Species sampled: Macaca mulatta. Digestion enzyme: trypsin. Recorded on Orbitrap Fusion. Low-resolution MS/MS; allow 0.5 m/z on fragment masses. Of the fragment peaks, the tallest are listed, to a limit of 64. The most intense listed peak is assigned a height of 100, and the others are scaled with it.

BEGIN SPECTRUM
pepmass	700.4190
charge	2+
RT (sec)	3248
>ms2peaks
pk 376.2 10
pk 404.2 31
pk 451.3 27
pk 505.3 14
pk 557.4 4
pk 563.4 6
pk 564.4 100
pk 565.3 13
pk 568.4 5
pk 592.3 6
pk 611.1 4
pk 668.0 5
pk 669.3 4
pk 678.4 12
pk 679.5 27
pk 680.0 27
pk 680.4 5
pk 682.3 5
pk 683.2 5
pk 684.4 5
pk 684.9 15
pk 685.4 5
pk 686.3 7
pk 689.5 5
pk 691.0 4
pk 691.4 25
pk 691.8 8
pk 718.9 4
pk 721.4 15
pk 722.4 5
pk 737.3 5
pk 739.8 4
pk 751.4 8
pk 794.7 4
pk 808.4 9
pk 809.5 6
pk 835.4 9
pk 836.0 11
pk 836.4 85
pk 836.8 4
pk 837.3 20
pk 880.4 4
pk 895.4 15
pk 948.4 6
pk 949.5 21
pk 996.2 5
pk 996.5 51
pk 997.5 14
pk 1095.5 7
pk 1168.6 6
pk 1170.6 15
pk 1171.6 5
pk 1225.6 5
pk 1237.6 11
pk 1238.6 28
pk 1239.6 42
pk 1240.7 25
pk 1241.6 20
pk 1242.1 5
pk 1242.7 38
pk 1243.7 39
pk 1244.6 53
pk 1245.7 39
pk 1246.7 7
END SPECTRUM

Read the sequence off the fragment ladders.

The precursor ion at m/z 700.4190 carries charge 2+, so its neutral mass is 1398.823 Da.

y series, read from the C-terminus, beginning at water plus a proton (19.018):
y1 451.3: +432.3 = K(+304.21)
y3 679.5: +228.2 = a gap consistent with D + L/I, or E + V, or M + P, or N + N
y4 808.4: +128.9 = E
y5 895.4: +87.0 = S
y6 996.5: +101.1 = T
What is left from the last y ion to MH+: 403.3 = V with the terminal +304.21

Stepping through the b ions from the N-terminus, beginning from a proton (1.007):
b1 404.2: +403.2 = V with the terminal +304.21
b2 505.3: +101.1 = T
b3 592.3: +87.0 = S
b4 721.4: +129.1 = E
b5 836.4: +115.0 = D
b6 949.5: +113.1 = L/I
From the last b ion to the whole peptide (MH+, less water): 432.3 = K(+304.21)

This spectrum was matched to (+304.21)-VTSEDLK(+304.21), which has a computed mass of 1398.822 Da. These steps cannot tell L from I.

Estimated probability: 0.99
Fragment ions:
376.2  a1
404.2  b1
451.3  y1
505.3  b2
564.4  y2 or a3
592.3  b3
679.5  y3
691.4  precursor-H2O^2
721.4  b4
722.4  b4 isotope
808.4  y4
809.5  y4 isotope
836.4  b5
895.4  y5
949.5  b6
996.5  y6
997.5  y6 isotope